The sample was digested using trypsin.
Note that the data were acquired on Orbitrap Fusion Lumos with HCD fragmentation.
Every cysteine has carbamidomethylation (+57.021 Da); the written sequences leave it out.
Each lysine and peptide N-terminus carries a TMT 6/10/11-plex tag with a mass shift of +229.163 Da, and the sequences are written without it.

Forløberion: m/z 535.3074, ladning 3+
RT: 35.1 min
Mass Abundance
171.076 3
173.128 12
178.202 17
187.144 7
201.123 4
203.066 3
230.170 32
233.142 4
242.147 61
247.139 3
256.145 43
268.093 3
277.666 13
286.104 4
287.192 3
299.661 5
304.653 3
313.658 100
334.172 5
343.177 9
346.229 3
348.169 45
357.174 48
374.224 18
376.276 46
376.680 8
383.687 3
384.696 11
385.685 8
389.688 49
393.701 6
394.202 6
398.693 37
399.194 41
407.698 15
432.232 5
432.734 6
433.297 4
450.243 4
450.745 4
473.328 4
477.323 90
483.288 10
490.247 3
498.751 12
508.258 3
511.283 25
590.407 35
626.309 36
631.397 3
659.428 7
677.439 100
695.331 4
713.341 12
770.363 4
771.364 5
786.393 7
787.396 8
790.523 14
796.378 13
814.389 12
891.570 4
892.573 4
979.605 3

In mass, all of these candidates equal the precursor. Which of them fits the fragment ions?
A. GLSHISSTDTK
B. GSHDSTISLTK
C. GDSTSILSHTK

Select B (GSHDSTISLTK). Compare the matched b and y ions: 3 for A, 16 for B and 3 for C.

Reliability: 99%
Interpreted peaks: 376.276 -> y1, 477.323 -> y2, 590.407 -> y3, 677.439 -> y4, 790.523 -> y5, 891.570 -> y6, 287.192 -> b1, 374.224 -> b2, 511.283 -> b3, 256.145 -> b3^2, 626.309 -> b4, 313.658 -> b4^2, 713.341 -> b5, 357.174 -> b5^2, 814.389 -> b6, 407.698 -> b6^2, 659.428 -> y4-18, 247.139 -> b3-18^2, 304.653 -> b4-18^2, 695.331 -> b5-18, 348.169 -> b5-18^2, 796.378 -> b6-18, 398.693 -> b6-18^2, 498.751 -> b8-18^2, 346.229 -> a2, 483.288 -> a3, 786.393 -> a6, 173.128 -> int IS-28, 201.123 -> int IS, 203.066 -> int DS, 230.170 -> cleaved tag, 892.573 -> y6+i